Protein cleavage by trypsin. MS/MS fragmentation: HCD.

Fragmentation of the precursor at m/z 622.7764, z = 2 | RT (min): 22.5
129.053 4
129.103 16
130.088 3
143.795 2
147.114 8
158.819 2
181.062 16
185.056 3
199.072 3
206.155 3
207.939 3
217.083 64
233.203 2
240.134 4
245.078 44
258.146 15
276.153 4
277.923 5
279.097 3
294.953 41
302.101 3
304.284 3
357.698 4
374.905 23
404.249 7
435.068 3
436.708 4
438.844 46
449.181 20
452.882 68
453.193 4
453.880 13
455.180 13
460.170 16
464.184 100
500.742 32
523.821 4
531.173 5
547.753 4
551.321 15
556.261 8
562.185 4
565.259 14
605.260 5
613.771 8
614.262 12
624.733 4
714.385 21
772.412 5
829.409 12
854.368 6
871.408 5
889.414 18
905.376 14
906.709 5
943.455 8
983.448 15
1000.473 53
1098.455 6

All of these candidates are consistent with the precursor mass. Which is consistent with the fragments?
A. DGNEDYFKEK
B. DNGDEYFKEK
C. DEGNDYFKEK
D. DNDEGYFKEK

Answer: C

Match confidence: 99%
Peak identities:
mz,ion
147.114,y1
276.153,y2
404.249,y3
551.321,y4
714.385,y5
357.698,y5(2+)
829.409,y6
943.455,y7
1000.473,y8
500.742,y8(2+)
565.259,y9(2+)
245.078,b2
302.101,b3
531.173,b5
1098.455,b9
129.103,y1-H2O
130.088,y1-NH3
258.146,y2-H2O
983.448,y8-NH3
556.261,y9-H2O(2+)
217.083,a2
613.771,precursor-H2O(2+)
614.262,precursor-NH3(2+)
279.097,DY internal